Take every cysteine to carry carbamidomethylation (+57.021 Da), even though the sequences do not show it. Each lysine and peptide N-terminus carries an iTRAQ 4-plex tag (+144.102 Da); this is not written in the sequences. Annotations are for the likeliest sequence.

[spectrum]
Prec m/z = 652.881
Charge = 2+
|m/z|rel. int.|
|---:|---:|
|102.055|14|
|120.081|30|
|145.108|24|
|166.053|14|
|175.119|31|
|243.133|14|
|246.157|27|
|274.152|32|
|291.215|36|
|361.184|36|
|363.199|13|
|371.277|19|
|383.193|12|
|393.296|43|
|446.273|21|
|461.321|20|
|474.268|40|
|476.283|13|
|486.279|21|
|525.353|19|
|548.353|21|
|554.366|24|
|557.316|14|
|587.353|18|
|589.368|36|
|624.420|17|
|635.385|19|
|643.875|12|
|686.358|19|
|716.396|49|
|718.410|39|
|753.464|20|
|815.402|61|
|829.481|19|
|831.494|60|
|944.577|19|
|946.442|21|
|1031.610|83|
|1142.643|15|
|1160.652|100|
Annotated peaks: y9 = 1031.610, y7 = 831.494, b5 = 716.396, b3 = 474.268, y6 = 718.410, y5 = 589.368, b2 = 361.184, b1 = 274.152, y1 = 175.119, a1 = 246.157, cleaved tag = 145.108, a3 = 446.273, y8 = 944.577, b6 = 829.481, b4 = 587.353, immonium E = 102.055, int. LE = 243.133, y3 = 363.199, y4 = 476.283, prec-18^2 = 643.875
Call: ESILELITSR - 0.99
Bond coverage: 8 of 9
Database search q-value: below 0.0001

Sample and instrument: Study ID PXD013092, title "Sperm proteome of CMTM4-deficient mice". Organism(s): Mus musculus. The sample: material: sperm; itraq mix: Cmtm4 knockout and wild type. Enzymatic digestion was performed using trypsin. Data were collected on Q Exactive.